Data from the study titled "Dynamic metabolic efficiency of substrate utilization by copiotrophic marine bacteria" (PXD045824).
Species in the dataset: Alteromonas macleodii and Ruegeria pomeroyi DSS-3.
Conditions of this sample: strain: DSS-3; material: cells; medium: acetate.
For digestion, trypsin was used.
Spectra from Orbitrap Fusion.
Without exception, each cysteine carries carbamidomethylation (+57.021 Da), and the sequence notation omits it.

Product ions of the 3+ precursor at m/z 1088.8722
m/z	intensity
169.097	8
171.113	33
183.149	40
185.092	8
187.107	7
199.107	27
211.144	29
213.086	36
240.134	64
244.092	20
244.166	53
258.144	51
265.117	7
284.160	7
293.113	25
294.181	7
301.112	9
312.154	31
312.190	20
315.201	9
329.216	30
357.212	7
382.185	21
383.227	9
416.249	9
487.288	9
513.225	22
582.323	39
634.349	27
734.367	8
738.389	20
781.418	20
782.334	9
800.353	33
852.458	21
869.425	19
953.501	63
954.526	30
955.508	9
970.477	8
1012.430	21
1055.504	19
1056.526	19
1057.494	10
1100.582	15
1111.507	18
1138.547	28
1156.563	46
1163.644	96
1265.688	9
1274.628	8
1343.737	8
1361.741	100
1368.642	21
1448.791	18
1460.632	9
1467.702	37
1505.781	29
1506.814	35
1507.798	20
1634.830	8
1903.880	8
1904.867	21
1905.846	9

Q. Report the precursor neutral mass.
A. It is 3263.595 Da, since (m/z − 1.00728) × 3 gives that value.

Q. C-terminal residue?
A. K (lysine).

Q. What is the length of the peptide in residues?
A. 30 residues in total.

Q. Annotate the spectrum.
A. y2 +PK 244.166, y3 +A 315.201, y4 +T 416.249, y5 +A 487.288, y6 +F 634.349, y7 +F 781.418, y8 +A 852.458, y9 +T 953.501, y11 +PI 1163.644, y11^2+ 582.323, y13 +PT 1361.741, y14 +S 1448.791, y15 +G 1505.781, y16 +E 1634.830, b2 +VS 187.107, b3 +A 258.144, b4 +V 357.212, b7 +PFH 738.389, b8 +M 869.425, b9 +W 1055.504, b10 +T 1156.563, b12 +PD 1368.642, b13 +V 1467.702, b13^2+ 734.367, b17 1903.880, y13-18 1343.737, b2-18 169.097, b3-18 240.134, b10-18 1138.547, a4 329.216, internal AV 171.113, internal PI-28 183.149, internal SP 185.092, internal TP 199.107, internal PI 211.144, internal PD 213.086, internal YE-28 265.117, internal YE 293.113, internal TPI-18 294.181, internal PDV 312.154, internal TPI 312.190, internal PFH 382.185, internal PITA 383.227, internal PFHM 513.225, internal PFHMWT 800.353

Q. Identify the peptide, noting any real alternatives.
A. VSAVPFHMWTPDVYEGSPTPITAFFATAPK [99%]

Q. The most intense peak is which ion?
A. The m/z 1361.741 peak is y13, meaning the last 13 residues (PTPITAFFATAPK), charge 1+.